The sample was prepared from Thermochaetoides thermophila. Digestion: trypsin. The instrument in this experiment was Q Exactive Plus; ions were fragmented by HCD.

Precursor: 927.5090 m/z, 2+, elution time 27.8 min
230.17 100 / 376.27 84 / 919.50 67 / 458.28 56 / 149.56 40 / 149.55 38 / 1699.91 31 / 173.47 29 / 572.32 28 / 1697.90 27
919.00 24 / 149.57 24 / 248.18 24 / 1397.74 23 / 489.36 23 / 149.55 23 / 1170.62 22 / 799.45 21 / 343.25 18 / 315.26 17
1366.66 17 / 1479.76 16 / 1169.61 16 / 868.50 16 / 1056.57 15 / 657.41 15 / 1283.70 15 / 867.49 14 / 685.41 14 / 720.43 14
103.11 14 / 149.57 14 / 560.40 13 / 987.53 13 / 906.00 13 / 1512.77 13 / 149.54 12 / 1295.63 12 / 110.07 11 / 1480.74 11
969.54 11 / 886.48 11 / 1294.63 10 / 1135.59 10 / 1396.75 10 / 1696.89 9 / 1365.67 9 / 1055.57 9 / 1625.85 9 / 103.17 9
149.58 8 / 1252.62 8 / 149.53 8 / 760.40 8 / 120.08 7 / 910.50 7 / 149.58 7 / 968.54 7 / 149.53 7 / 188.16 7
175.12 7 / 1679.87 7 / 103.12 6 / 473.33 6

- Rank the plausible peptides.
  [TMT6plex]-LDNLNSTFC[Carbamidomethyl]AIK[TMT6plex] (99%)

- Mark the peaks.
  230.17 whole tag | 376.27 y1 | 458.28 b2 | 572.32 b3 | 919.00 precursor-NH3++ | 489.36 y2 | 1170.62 y8 13C | 799.45 b5 | 343.25 b1 | 315.26 a1 | 1169.61 y8 | 868.50 y5 13C | 657.41 a4 | 867.49 y5 | 685.41 b4 | 720.43 y4 | 560.40 y3 | 987.53 b7 | 1295.63 b9 13C | 886.48 b6 | 1294.63 b9 | 1396.75 y10 | 1365.67 b10 | 1055.57 y7 | 120.08 immonium F | 968.54 y6

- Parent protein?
  aspartyl aminopeptidase (CTHT_0070450, G0SHL4, Chaetomium thermophilum), residues 263 to 274.

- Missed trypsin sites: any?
  Zero missed sites.

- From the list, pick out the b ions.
  b1, b2, b3, b4, b5, b6, b7, b9 and b10.